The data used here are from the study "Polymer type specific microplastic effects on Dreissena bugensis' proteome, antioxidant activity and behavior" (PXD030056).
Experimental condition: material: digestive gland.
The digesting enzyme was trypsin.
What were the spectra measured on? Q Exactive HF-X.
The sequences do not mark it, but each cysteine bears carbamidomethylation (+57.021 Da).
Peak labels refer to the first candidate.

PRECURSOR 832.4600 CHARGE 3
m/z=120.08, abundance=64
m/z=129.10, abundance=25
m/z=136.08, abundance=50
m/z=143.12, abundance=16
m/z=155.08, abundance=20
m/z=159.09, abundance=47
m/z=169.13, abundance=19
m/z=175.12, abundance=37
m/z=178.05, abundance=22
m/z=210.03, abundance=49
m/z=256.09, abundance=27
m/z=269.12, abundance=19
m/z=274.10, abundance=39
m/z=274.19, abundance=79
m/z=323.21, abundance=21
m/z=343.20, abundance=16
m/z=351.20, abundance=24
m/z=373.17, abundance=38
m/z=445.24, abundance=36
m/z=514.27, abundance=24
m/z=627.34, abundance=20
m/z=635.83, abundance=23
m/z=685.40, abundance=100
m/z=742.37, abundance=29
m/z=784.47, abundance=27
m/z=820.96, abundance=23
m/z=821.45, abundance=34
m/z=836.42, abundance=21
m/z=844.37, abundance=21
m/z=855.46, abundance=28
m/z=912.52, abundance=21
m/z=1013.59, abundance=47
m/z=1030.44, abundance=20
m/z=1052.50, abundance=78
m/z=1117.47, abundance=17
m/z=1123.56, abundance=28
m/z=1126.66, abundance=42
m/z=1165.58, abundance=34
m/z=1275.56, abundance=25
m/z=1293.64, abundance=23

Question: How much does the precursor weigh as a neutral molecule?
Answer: 2494.358 Da, the result of (m/z minus 1.00728) times 3.

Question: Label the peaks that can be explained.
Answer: 175.12 y(1) +R | 274.19 y(2) +V | 685.40 y(6) | 343.20 y(6)^2 | 784.47 y(7) +V | 912.52 y(8) +Q | 1013.59 y(9) +T | 1126.66 y(10) +L | 820.96 y(15)^2 | 155.08 b(2) +PG | 351.20 b(4) +PV | 514.27 b(5) +Y | 627.34 b(6) +I | 742.37 b(7) +D | 855.46 b(8) +I | 1123.56 b(11) +PGN | 323.21 a(4) | 269.12 internal-PGN | 120.08 immonium F | 136.08 immonium Y | 821.45 y(15)^2 13C

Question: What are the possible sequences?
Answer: PGPVYIDIPGNFVLTQVPAKDVR (prob. 99%)

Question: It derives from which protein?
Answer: 2-hydroxyacyl-CoA lyase 1 (DPMN_064426, A0A9D4CDK3, Dreissena polymorpha), residues 155 to 177.

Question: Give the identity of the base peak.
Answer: Peak at m/z 685.40, assigned y(6): the last 6 residues (PAKDVR), charge 1+.

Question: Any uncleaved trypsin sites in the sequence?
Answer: The number of missed sites is 1: after K20.

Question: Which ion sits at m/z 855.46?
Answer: m/z 855.46 = b(8); the first 8 residues (PGPVYIDI), charge 1+.